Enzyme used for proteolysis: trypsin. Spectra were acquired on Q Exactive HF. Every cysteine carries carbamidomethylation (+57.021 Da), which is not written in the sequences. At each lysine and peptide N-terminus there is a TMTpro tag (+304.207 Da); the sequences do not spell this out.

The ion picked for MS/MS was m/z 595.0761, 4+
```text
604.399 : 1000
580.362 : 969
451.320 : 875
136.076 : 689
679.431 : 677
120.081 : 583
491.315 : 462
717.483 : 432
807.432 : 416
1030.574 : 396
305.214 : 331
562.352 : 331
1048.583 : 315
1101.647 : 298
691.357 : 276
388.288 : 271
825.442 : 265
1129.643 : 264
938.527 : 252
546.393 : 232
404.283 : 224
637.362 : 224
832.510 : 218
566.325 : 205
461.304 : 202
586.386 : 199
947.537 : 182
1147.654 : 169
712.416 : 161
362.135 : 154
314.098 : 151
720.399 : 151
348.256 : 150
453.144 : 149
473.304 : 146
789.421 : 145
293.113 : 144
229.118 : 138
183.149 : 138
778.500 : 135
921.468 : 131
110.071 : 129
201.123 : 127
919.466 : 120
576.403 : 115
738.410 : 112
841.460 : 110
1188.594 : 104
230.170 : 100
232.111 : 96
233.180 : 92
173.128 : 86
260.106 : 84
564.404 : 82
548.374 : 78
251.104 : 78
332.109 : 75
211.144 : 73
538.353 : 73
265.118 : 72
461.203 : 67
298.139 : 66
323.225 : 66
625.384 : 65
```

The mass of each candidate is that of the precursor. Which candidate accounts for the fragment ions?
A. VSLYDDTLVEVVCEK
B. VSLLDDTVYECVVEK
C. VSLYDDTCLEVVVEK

B
Per candidate, the matched b and y ions number 6 for A, 13 for B and 7 for C.

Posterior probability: 0.99
Annotated peaks: 136.076 imm Y, 173.128 int. SL-CO, 201.123 int. SL, 229.118 int. LD, 232.111 int. CV-CO, 260.106 int. CV, 265.118 int. YE-CO, 293.113 int. YE, 305.214 intact tag, 314.098 int. DDT-H2O, 332.109 int. DDT, 404.283 b1, 451.320 y1, 453.144 int. YEC, 473.304 b2-H2O, 491.315 b2, 562.352 y2-H2O, 576.403 a3, 580.362 y2, 586.386 b3-H2O, 604.399 b3, 679.431 y3, 717.483 b4, 778.500 y4, 832.510 b5, 938.527 y5, 947.537 b6, 1030.574 b7-H2O, 1048.583 b7, 1129.643 b8-H2O, 1147.654 b8